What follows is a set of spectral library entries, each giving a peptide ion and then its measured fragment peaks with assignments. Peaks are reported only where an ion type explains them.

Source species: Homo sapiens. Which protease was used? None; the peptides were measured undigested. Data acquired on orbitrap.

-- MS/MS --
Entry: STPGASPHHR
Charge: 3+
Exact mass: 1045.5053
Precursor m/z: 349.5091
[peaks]
74.061,"125" imm. T
110.072,"115" imm. H
112.088,"49" imm. R-NH3
161.092,"246" a2
171.077,"55" b2-H2O
175.119,"342" y1
189.087,"509" b2
226.119,"92" int PGA
273.649,"153" y4(2+)
312.176,"160" y2
313.154,"42" int PGAS
317.163,"43" y5(2+)
546.294,"244" y4
633.324,"72" y5
704.359,"64" y6
761.371,"542" y7
858.432,"999" y8
Estimated probability: 99%

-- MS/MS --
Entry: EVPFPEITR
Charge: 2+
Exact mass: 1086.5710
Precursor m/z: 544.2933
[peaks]
86.097,"43" imm. L/I
102.055,"15" a1
120.081,"39" imm. F
175.119,"24" y1
201.124,"250" a2
211.108,"23" b2-H2O
217.134,"349" int PF-CO
227.103,"14" int PE
229.119,"41" b2
245.129,"155" int PF
276.167,"12" y2
340.188,"12" int PEI
389.251,"39" y3
518.295,"24" y4
598.323,"23" y5-NH3
615.347,"999" y5
762.415,"128" y6
859.468,"465" y7
Estimated probability: 99%

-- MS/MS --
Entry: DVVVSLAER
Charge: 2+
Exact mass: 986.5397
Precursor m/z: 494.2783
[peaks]
72.082,"357" imm. V
86.097,"45" imm. L/I
88.041,"14" a1
171.150,"175" int VV-CO
175.120,"130" y1
187.108,"937" a2
199.145,"84" int VV
201.124,"10" int SL
215.103,"791" b2
287.137,"20" y2-NH3
304.163,"20" y2
314.172,"241" b3
358.173,"33" y3-NH3
375.199,"99" y3
413.237,"12" b4
488.282,"113" y4
558.294,"15" y5-NH3
575.316,"939" y5
656.370,"20" y6-H2O
674.384,"999" y6
755.437,"15" y7-H2O
773.455,"760" y7
Estimated probability: 99%

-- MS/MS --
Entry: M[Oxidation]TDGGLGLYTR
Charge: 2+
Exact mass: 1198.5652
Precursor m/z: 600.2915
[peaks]
136.076,"46" imm. Y
175.120,"197" y1
185.092,"105" b2-CH4SO
221.096,"212" a2
249.090,"294" b2
276.168,"119" y2
422.205,"31" y3-NH3
439.231,"284" y3
478.161,"44" b5
552.314,"108" y4
609.335,"999" y5
722.421,"216" y6
779.446,"346" y7
836.465,"964" y8
951.490,"986" y9
1034.528,"194" y10-H2O
1052.547,"257" y10
Estimated probability: 99%

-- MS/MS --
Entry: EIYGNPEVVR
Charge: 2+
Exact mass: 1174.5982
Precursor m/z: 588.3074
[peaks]
84.044,"22" imm. E-H2O
86.097,"95" imm. L/I
87.056,"39" imm. N
102.056,"25" a1
136.076,"542" imm. Y
175.120,"104" y1
215.139,"556" a2
221.092,"57" int YG
225.124,"43" b2-H2O
227.103,"12" int PE
243.135,"127" b2
274.188,"39" y2
326.170,"25" int PEV
335.136,"149" int YGN
357.201,"11" y6(2+)
373.256,"57" y3
388.188,"67" b3-H2O
445.211,"15" b4-H2O
458.730,"12" y8-NH3(2+)
502.299,"28" y4
581.339,"13" y5-H2O
582.326,"29" y5-NH3
599.351,"999" y5
696.365,"23" y6-NH3
713.396,"145" y6
753.383,"31" y7-NH3
770.416,"553" y7
916.452,"14" y8-NH3
933.479,"877" y8
Estimated probability: 99%